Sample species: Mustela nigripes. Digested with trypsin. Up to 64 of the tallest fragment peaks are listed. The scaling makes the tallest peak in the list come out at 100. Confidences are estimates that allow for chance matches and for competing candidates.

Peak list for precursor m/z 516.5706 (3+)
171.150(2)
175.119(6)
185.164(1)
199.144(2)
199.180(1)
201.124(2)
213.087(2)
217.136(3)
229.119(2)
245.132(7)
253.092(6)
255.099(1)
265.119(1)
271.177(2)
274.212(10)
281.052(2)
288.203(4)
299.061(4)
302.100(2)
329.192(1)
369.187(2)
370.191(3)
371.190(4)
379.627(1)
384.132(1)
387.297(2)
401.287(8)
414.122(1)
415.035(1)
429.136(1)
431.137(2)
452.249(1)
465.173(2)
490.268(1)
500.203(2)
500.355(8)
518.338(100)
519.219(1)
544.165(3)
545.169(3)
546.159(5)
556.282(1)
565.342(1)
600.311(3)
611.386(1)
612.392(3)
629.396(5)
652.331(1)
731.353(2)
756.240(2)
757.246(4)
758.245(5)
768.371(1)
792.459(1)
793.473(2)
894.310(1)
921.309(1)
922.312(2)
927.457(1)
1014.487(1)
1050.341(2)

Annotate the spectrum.
175.12  y1 +R
288.20  y2 +L
401.29  y3 +L
500.36  y4 +V
629.40  y5 +E
792.46  y6 +Y
429.14  b3 +C(cam)MH
544.17  b4 +D
756.24  b6 +PD
271.18  y2-17
611.39  y5-18

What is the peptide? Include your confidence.
C(cam)MHDPDYEVLLR
Chance of being right: 99%